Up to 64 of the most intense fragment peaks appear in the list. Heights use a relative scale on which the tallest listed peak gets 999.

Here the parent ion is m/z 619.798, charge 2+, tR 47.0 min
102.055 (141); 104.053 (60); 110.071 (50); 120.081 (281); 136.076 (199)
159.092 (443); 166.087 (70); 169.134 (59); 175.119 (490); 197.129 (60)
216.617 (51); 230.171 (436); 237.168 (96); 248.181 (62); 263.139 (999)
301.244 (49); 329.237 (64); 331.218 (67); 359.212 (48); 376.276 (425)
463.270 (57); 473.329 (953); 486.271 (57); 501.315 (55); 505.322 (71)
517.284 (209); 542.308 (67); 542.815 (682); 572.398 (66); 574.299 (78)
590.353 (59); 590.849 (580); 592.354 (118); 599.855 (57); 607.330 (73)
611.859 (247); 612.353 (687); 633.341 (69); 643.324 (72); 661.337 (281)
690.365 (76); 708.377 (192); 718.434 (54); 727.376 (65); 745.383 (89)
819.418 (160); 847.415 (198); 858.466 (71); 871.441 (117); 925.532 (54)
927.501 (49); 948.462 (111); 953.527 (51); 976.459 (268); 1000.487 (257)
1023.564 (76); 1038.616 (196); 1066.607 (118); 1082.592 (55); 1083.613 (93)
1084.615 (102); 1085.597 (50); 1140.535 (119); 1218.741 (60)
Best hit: [+229.1629]-TADGSWEPF (confidence 0.99)
Modifications: a TMT 6/10/11-plex tag on the N-terminus; Molecular formula: C54[13C]4H80N11[15N]O18; Protein: Transthyretin (Ttr, P02767); Taxon: Rattus norvegicus; Peptide ends: one end was not made by the enzyme
Annotated peaks:
102.055: Imm-E
120.081: Imm-F
159.092: Imm-W
166.087: y1
230.171: intact tag
263.139: y2
331.218: b1
517.284: b3
574.299: b4
633.341: a5
643.324: b5-H2O
661.337: b5
819.418: a6
847.415: b6
948.462: a7
976.459: b7

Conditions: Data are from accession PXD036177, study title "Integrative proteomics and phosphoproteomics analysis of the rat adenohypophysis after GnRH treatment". The sample comes from Rattus norvegicus. The sample: material: adenohypophysis; multiplexed conditions: negative control and GnRH (gonadorelin) treated. The protease used was trypsin. Instrument: Q Exactive HF (fragmentation by HCD).